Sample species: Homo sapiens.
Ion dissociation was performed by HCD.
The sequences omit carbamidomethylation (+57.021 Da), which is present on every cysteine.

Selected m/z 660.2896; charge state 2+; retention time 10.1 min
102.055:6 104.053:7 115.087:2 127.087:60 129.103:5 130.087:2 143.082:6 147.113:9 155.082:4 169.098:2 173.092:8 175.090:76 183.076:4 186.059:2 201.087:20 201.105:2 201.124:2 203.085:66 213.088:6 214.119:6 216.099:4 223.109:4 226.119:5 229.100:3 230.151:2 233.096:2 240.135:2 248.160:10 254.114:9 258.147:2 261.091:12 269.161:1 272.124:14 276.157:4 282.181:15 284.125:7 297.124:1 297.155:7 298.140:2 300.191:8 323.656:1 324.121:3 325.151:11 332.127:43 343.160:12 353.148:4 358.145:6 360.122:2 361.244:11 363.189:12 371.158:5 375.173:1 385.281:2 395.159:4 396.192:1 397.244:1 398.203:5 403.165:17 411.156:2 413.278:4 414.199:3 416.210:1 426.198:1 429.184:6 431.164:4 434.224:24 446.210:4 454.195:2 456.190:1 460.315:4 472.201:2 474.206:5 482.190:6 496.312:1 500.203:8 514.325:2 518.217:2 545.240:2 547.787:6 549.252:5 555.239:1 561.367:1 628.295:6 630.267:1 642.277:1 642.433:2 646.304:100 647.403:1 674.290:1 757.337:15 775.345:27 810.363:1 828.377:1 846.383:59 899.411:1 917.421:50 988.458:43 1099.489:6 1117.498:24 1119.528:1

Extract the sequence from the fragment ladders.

The neutral mass calculated from the precursor m/z 660.2896 and charge 2+ is 1318.565 Da.

y series, read from the C-terminus, starting from water plus a proton (19.018):
y1 147.113: +128.095 = K
y2 276.157: +129.044 = E
y3 363.189: +87.032 = S
y4 434.224: +71.035 = A
y5 549.252: +115.028 = D
y6 646.304: +97.052 = P
y7 775.345: +129.041 = E
y8 846.383: +71.038 = A
y9 917.421: +71.038 = A
y10 988.458: +71.037 = A
y11 1117.498: +129.040 = E
MH+ minus the last y ion: 202.07 = a gap, perhaps A + M, or D + S

b ladder (N-terminus first), start = proton (1.007):
b2 203.085: +202.078 = a gap, perhaps A + M, or D + S, or T + T
b3 332.127: +129.042 = E
b4 403.165: +71.038 = A
b5 474.206: +71.041 = A
b6 545.240: +71.034 = A

From these steps alone: [gap 202.078]EAAAEPDASEK.

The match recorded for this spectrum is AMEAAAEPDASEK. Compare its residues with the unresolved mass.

Gap 202.078 -> AM (202.078)
Peptide mass: 1318.571 Da (calculated).

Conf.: very strong, 99%
Assignments:
Imm-E 102.055
Imm-M 104.053
int. AA-CO 115.087
y1-H2O 129.103
y1-NH3 130.087
int. AA 143.082
y1 147.113
int. EA-CO 173.092
a2 175.090
int. EA-H2O 183.076
int. EA 201.087
b2 203.085
int. PD 213.088
int. AAA 214.119
int. ME-CO 233.096
int. EAA-H2O 254.114
y2-H2O 258.147
int. ME 261.091
int. EAA 272.124
y2 276.157
int. PDA 284.125
int. AEP 298.140
y6(2+) 323.656
b3 332.127
int. EAAA 343.160
y3 363.189
int. PDAS 371.158
a4 375.173
b4 403.165
y4-H2O 416.210
y4 434.224
a5 446.210
b5-H2O 456.190
b5 474.206
b6 545.240
y5 549.252
y6-H2O 628.295
y6 646.304
y7-H2O 757.337
y7 775.345
y8-H2O 828.377
y8 846.383
y9-H2O 899.411
y9 917.421
y10 988.458
y11-H2O 1099.489
y11 1117.498